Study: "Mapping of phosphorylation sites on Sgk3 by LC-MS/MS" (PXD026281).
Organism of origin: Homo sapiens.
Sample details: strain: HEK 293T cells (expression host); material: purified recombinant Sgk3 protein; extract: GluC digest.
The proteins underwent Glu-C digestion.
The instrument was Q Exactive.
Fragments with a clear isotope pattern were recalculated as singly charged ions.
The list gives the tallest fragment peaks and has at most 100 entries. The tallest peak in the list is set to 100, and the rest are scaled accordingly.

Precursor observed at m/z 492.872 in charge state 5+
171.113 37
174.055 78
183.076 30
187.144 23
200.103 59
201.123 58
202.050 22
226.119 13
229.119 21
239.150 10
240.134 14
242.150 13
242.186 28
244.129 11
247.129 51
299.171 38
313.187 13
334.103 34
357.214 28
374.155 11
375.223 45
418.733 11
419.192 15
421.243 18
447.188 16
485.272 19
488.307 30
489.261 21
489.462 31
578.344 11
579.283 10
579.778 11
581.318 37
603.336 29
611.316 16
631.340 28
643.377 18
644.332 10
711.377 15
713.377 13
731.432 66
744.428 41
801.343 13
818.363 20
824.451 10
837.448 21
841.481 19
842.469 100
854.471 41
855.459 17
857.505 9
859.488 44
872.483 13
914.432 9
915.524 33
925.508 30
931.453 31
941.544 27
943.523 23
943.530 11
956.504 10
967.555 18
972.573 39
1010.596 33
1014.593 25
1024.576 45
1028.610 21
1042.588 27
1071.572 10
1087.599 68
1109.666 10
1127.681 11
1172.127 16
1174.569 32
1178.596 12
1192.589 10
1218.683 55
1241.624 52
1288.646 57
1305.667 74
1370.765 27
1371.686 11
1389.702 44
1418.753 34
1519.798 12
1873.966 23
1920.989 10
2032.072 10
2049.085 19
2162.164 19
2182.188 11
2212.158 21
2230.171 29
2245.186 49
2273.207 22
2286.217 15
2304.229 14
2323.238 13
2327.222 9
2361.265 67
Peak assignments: 247.13: y2 +DL | 375.22: y3 +K | 488.31: y4 +L | 603.34: y5 +D | 731.43: y6 +K | 859.49: y7 +Q | 972.57: y8 +I | 1087.60: y9 +D | 1305.67: y10 +W[Dioxidation] | 1418.75: y11 +L | 1519.80: y12 +T | 1920.99: y16 | 2049.09: y17 +K | 2162.16: y18 +L | 2361.27: y20 +AQ | 171.11: b2 +VA | 299.17: b3 +Q | 941.54: b9 | 1042.59: b10 +T | 578.34: b11(2+) +L | 229.12: y2-H2O | 357.21: y3-H2O | 841.48: y7-H2O | 842.47: y7-NH3 | 421.24: y7-H2O(2+) | 1288.65: y10-NH3 | 644.33: y10-H2O(2+) | 2032.07: y17-NH3 | 2273.21: y19-NH3 | 1172.13: y20-H2O(2+) | 1024.58: b10-H2O | 1014.59: a10 | 489.46: precursor-NH3(5+) | 200.10: AQ internal | 242.15: QL internal | 242.19: LK internal | 244.13: KD internal | 313.19: AQL internal | 334.10: W[Dioxidation]D internal | 447.19: LW[Dioxidation]D internal | 485.27: DIQK internal
Peptide call: VAQLKKSADTLW[Dioxidation]DIQKDLKDL (0.90)
Modified residues: dioxidation on W12 | Explained intensity: 51% | Taxon: Homo sapiens | Measured neutral mass: 2459.324 Da